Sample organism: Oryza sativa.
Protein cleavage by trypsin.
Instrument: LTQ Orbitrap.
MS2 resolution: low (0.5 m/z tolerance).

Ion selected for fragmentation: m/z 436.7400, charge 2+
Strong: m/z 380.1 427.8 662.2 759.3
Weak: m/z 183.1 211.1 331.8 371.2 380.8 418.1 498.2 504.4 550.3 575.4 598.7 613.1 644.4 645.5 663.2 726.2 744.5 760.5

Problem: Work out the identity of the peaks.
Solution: 662.2 y(6) | 759.3 y(7) +P | 380.1 y(7)(2+) | 211.1 b(2) +IP | 498.2 b(5) +SAE | 726.2 b(7) +ID | 644.4 y(6)-H2O | 183.1 a(2) | 427.8 precursor-H2O(2+) | 663.2 y(6)+i | 760.5 y(7)+i

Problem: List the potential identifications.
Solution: IPSAEIDK, near certain